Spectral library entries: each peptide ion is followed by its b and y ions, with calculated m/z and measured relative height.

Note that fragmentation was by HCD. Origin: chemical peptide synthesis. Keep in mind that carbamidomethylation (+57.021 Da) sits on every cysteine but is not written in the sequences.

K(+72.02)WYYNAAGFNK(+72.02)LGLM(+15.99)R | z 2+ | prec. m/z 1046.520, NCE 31
175.119:41.1 [y1];
322.154:24.0 [y2];
387.203:100.0 [b2];
435.238:3.3 [y3];
492.260:24.8 [y4];
550.266:61.2 [b3];
605.344:13.8 [y5];
690.359:0.8 [y12++];
713.329:8.5 [b4];
827.372:4.1 [b5];
898.409:14.5 [b6];
919.503:4.8 [y7];
969.446:4.8 [b7];
1066.571:6.8 [y8];
1123.593:32.1 [y9];
1194.630:20.6 [y10];
1265.667:6.3 [y11];
1379.710:21.8 [y12];
1487.695:2.7 [b11];
1542.773:7.0 [y13];
1600.779:0.6 [b12];
1705.837:10.9 [y14];
1891.916:2.7 [y15]

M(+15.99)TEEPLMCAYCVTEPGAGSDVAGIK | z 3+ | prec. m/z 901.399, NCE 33
147.113:6.0 [y1];
249.090:11.4 [b2];
260.197:2.1 [y2];
317.218:5.3 [y3];
378.133:6.0 [b3];
388.255:7.2 [y4];
486.261:27.9 [y11++];
487.324:8.6 [y5];
507.176:11.5 [b4];
602.351:3.4 [y6];
604.228:1.2 [b5];
689.383:3.4 [y7];
717.312:8.5 [b6];
746.404:12.0 [y8];
817.441:8.4 [y9];
848.353:13.4 [b7];
874.463:16.2 [y10];
971.516:100.0 [y11];
1100.558:5.4 [y12];
1201.606:16.0 [y13];
1300.674:4.8 [y14]

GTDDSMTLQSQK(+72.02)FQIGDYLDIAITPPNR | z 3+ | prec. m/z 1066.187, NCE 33
175.119:33.9 [y1];
386.215:6.3 [y3];
483.267:100.0 [y4];
584.315:41.4 [y5];
697.399:37.8 [y6];
768.436:61.0 [y7];
881.520:27.9 [y8];
996.547:31.7 [y9];
1109.631:19.1 [y10];
1444.743:29.8 [y13];
1557.827:11.9 [y14]

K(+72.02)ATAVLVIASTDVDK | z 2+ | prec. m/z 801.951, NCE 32
147.113:54.6 [y1];
262.140:33.6 [y2];
272.160:76.3 [b2];
361.208:27.6 [y3];
373.208:73.8 [b3];
444.245:50.3 [b4];
476.235:10.0 [y4];
543.314:24.0 [b5];
577.283:18.7 [y5];
656.398:21.7 [b6];
664.315:24.5 [y6];
735.352:82.7 [y7];
755.466:3.7 [b7];
848.436:81.2 [y8];
868.550:3.5 [b8];
947.504:78.7 [y9];
1060.589:100.0 [y10];
1159.657:45.4 [y11];
1230.694:18.7 [y12];
1331.742:36.6 [y13];
1402.779:8.8 [y14]

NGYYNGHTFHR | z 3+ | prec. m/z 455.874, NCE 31
172.072:23.2 [b2];
175.119:70.9 [y1];
280.651:6.8 [y4++];
312.178:12.0 [y2];
335.135:12.7 [b3];
349.180:12.5 [y5++];
377.691:27.2 [y6++];
434.712:55.4 [y7++];
459.246:22.3 [y3];
498.198:2.2 [b4];
516.244:100.0 [y8++];
560.294:41.1 [y4];
596.252:4.4 [b10++];
597.776:25.0 [y9++];
626.286:21.9 [y10++];
697.353:0.4 [y5];
754.374:27.1 [y6];
868.417:11.4 [y7];
1031.481:1.1 [y8]

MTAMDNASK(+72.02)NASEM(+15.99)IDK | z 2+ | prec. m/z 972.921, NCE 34
147.113:77.9 [y1];
233.095:53.6 [b2];
262.140:74.1 [y2];
304.133:98.6 [b3];
375.224:42.6 [y3];
522.259:84.6 [y4];
738.334:87.7 [y6];
809.371:61.3 [y7];
923.414:100.0 [y8];
1210.562:83.6 [y10];
1281.599:51.4 [y11]

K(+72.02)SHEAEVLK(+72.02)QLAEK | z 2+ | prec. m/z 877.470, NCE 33
147.113:40.9 [y1];
276.155:30.7 [y2];
288.155:14.0 [b2];
347.193:60.6 [y3];
425.214:45.8 [b3];
427.206:2.4 [b7++];
460.277:46.3 [y4];
483.748:2.9 [b8++];
554.257:54.3 [b4];
583.806:29.1 [b9++];
588.335:34.0 [y5];
625.294:37.2 [b5];
647.836:17.4 [b10++];
704.378:12.5 [b11++];
733.896:80.2 [y12++];
739.896:2.8 [b12++];
754.337:53.6 [b6];
777.412:16.6 [y13++];
788.451:38.4 [y6];
853.405:75.5 [b7];
901.535:35.0 [y7];
966.489:100.0 [b8];
1000.604:27.2 [y8];
1129.646:35.3 [y9];
1166.605:59.9 [b9];
1200.683:84.7 [y10];
1294.664:40.7 [b10];
1329.726:58.0 [y11];
1407.748:18.0 [b11];
1466.785:11.6 [y12];
1478.785:11.0 [b12];
1553.817:4.1 [y13];
1607.828:5.9 [b13]

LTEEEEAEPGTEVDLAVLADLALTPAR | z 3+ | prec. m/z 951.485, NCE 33
172.108:17.3 [y3++];
175.119:58.4 [y1];
343.209:63.9 [y3];
444.257:100.0 [y4];
557.341:68.6 [y5];
628.378:51.3 [y6];
741.462:52.0 [y7];
802.346:23.0 [b7];
856.489:41.4 [y8];
927.526:58.2 [y9];
931.389:52.6 [b8];
1040.610:51.5 [y10]

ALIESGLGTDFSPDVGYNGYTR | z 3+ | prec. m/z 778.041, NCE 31
175.119:33.0 [y1];
185.128:43.1 [b2];
276.167:5.2 [y2];
298.213:11.0 [b3];
427.255:14.9 [b4];
439.230:4.3 [y3];
496.251:14.2 [y4];
514.287:4.9 [b5];
522.741:2.1 [y9++];
571.267:42.7 [y10++];
610.294:42.1 [y5];
614.783:14.9 [y11++];
684.393:12.2 [b7];
688.318:2.0 [y12++];
741.414:3.0 [b8];
773.358:33.0 [y6];
830.379:100.0 [y7];
881.408:4.1 [y16++];
929.448:50.2 [y8];
953.434:2.2 [y18++];
957.489:7.6 [b10];
1017.956:2.4 [y19++];
1044.474:23.1 [y9];
1104.557:1.1 [b11];
1141.527:65.6 [y10];
1191.589:4.9 [b12];
1228.559:13.6 [y11];
1375.628:0.3 [y12];
1490.655:0.7 [y13];
1559.759:1.3 [b16]

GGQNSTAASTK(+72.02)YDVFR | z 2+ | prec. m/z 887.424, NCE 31
115.050:12.7 [b2];
175.119:50.0 [y1];
243.109:54.5 [b3];
322.187:22.9 [y2];
357.152:18.0 [b4];
421.256:17.8 [y3];
444.184:7.2 [b5];
536.283:13.8 [y4];
544.275:1.1 [y8++];
545.231:12.3 [b6];
616.269:9.1 [b7];
687.306:13.8 [b8];
699.346:26.0 [y5];
766.373:0.9 [y13++];
774.338:0.8 [b9];
875.385:0.5 [b10];
899.462:17.4 [y6];
1000.510:23.0 [y7];
1075.501:1.2 [b11];
1087.542:81.4 [y8];
1158.579:100.0 [y9];
1229.616:83.7 [y10];
1330.664:29.0 [y11];
1417.696:6.9 [y12];
1531.739:18.3 [y13]

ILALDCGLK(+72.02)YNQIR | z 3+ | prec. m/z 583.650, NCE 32
175.119:33.6 [y1];
227.175:21.0 [b2];
288.203:22.6 [y2];
298.213:11.3 [b3];
347.188:2.9 [y5++];
411.297:1.9 [b4];
416.262:10.7 [y3];
447.246:8.5 [y6++];
503.788:2.5 [y7++];
528.792:1.9 [b9++];
530.305:38.1 [y4];
532.298:1.8 [y8++];
693.368:100.0 [y5];
743.376:0.3 [b7];
787.916:0.4 [b13++];
893.484:39.8 [y6];
1006.568:7.7 [y7];
1063.589:8.5 [y8]